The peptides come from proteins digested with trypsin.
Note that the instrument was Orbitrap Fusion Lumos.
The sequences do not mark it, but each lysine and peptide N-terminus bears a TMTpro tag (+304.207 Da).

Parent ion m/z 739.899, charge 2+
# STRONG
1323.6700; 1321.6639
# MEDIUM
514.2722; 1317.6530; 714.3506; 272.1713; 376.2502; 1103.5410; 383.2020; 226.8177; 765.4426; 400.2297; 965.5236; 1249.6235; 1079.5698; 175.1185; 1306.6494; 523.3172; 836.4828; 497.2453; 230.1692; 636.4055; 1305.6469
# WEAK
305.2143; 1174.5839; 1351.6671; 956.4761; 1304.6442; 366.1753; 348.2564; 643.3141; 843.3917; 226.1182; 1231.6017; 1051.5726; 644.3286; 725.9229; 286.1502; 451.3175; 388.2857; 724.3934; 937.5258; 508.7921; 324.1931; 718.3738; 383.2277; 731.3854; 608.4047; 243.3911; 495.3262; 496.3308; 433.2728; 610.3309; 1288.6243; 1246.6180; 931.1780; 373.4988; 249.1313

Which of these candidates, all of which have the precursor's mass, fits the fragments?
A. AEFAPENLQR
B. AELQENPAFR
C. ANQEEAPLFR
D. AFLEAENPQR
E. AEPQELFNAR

D, peptide AFLEAENPQR.

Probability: 99%
Fragment matches: 175.1185 = y1+, 286.1502 = y2-NH3+, 305.2143 = tag ion, 348.2564 = a1+, 376.2502 = b1+, 383.2020 = y3-NH3+, 400.2297 = y3+, 495.3262 = a2+, 497.2453 = y4-NH3+, 514.2722 = y4+, 523.3172 = b2+, 608.4047 = a3+, 636.4055 = b3+, 643.3141 = y5+, 714.3506 = y6+, 731.3854 = p-NH3++, 765.4426 = b4+, 836.4828 = b5+, 843.3917 = y7+, 937.5258 = a6+, 956.4761 = y8+, 965.5236 = b6+, 1051.5726 = a7+, 1079.5698 = b7+, 1103.5410 = y9+